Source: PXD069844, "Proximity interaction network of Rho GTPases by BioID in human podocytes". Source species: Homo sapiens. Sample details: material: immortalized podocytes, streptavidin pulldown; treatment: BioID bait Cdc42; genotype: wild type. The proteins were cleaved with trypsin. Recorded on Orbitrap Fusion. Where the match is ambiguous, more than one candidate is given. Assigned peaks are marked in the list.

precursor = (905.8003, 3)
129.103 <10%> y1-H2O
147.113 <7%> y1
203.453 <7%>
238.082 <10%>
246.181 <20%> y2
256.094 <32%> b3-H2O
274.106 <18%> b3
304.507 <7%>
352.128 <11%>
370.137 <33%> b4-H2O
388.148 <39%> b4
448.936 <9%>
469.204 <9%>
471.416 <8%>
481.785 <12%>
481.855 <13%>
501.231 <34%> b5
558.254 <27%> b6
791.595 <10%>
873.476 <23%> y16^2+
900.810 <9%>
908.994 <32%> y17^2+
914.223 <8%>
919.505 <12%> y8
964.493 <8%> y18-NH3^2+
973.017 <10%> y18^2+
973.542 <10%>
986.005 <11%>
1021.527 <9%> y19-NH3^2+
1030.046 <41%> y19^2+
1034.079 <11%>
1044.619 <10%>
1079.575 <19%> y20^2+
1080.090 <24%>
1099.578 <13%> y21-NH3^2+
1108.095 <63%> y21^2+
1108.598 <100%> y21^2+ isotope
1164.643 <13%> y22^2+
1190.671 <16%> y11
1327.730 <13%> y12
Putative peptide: (fo)-GSTNLGVNQAGFTLHSAIYAARPDVK
Assignment confidence: probable
Could also be: none found
Chemical formula: C119H187N35O38 | Calculated mass: 2714.3776 Da | Error: +0.5 ppm | Share of listed intensity explained: 77% | Bond coverage: 13 of 25 | Protein: Alpha-adducin (ADD1, P35611) | Position in protein: 210-235 | Protein's organism: Homo sapiens | Precursor neutral mass: 2714.379 Da | Residues whose order the peaks leave open: G1-T3, G11-L14, S16-I18, Y19-D24